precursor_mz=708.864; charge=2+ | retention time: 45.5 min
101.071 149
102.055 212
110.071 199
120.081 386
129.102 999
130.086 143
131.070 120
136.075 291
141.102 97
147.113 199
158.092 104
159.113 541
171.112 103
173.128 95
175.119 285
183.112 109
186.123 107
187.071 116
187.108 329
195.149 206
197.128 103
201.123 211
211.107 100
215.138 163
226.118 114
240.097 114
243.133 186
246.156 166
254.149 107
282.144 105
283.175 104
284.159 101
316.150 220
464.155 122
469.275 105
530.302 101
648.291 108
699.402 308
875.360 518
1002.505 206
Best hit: SVEVDSTPGVDLAK
Match confidence: 85%
Mods: none | Formula: C60H101N15O24 | Explained intensity: 43% | Bond coverage: 5 of 13 | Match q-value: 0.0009 | Species: Mus musculus | Cleavage: one end was not made by the enzyme | Stretches of unproven order: S1-V2, D5-T7, P8-A13
Peak labels: y1 147.11; y7 699.40; y10 1002.51; b2 187.11; b3 316.15; y1-18 129.10; y1-17 130.09; y2-17 201.12; a2 159.11; internal-PGV 254.15; imm. E 102.06

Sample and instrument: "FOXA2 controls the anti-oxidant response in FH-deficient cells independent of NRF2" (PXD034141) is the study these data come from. This one is from Mus musculus. Sample details: strain: Fh1-/- clone 1 cell line; material: cells; genotype: Fh1 knockout; time: 48 hours culture; extract: RIME immunoprecipitation, on-bead tryptic digest. Digestion was done with trypsin. Which instrument and fragmentation? Q Exactive HF and HCD.